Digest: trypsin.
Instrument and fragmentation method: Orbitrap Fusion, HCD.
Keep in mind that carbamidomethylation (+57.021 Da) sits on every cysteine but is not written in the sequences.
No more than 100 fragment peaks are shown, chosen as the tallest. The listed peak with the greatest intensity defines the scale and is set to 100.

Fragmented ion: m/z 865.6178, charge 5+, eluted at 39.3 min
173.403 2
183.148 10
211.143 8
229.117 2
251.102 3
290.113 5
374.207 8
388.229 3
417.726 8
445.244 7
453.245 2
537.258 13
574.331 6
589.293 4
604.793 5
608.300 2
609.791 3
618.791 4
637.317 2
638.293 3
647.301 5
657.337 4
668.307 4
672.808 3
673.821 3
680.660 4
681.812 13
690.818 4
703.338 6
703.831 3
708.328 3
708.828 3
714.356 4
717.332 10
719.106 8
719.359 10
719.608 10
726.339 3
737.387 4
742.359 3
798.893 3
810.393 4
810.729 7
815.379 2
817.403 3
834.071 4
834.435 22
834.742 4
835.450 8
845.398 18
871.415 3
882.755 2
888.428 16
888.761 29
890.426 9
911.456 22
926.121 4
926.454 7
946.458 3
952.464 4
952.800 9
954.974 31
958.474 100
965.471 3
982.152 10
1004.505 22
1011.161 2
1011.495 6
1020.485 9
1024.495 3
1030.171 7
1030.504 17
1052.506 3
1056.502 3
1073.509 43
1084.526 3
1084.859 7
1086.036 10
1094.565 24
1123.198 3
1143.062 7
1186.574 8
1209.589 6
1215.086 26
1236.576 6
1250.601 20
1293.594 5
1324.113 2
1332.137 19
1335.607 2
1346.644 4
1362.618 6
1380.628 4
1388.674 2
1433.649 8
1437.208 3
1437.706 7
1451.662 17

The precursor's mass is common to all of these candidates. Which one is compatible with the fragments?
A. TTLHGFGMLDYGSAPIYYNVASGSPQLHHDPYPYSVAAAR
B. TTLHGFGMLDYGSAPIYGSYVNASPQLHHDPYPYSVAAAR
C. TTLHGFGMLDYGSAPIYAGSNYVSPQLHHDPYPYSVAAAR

Select C (TTLHGFGMLDYGSAPIYAGSNYVSPQLHHDPYPYSVAAAR). b and y ions matched to peaks: 39 for A, 39 for B and 45 for C.

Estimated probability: 99%
Ion assignments: int PI-CO at 183.15 | int PI at 211.14 | int LD at 229.12 | int YS at 251.10 | int PIY at 374.21 | y4 at 388.23 | y8 2+ at 417.73 | int APIY at 445.24 | b4 at 453.25 | b10 2+ at 537.26 | y6 at 574.33 | b11-H2O 2+ at 609.79 | b11 2+ at 618.79 | b12-H2O 2+ at 638.29 | b12 2+ at 647.30 | b6 at 657.34 | y12 2+ at 673.82 | b13-H2O 2+ at 681.81 | b13 2+ at 690.82 | b7 at 714.36 | b14-H2O 2+ at 717.33 | b14 2+ at 726.34 | y7 at 737.39 | y13 2+ at 742.36 | y14 2+ at 798.89 | y22 3+ at 810.39 | y22 3+ M+1 at 810.73 | a8 at 817.40 | y23 3+ at 834.07 | b8 at 845.40 | y24 3+ at 888.43 | y24 3+ M+1 at 888.76 | y16 2+ at 911.46 | y25 3+ at 926.12 | y25 3+ M+1 at 926.45 | y17-NH3 2+ at 946.46 | y17 2+ at 954.97 | b9 at 958.47 | y27 3+ at 982.15 | y18 2+ at 1004.51 | y28 3+ at 1011.16 | y28 3+ M+1 at 1011.50 | b20 2+ at 1020.49 | y29 3+ at 1030.17 | y29 3+ M+1 at 1030.50 | b10 at 1073.51 | y30 3+ at 1084.53 | y30 3+ M+1 at 1084.86 | y19 2+ at 1086.04 | y10 at 1094.57 | y20 2+ at 1143.06 | y21 2+ at 1186.57 | y11 at 1209.59 | y22 2+ at 1215.09 | b11 at 1236.58 | y23 2+ at 1250.60 | b12 at 1293.59 | y24 2+ at 1332.14 | y12 at 1346.64 | b13-H2O at 1362.62 | b13 at 1380.63 | y25 2+ at 1388.67 | b14-H2O at 1433.65 | y26 2+ at 1437.21 | y26 2+ M+1 at 1437.71 | b14 at 1451.66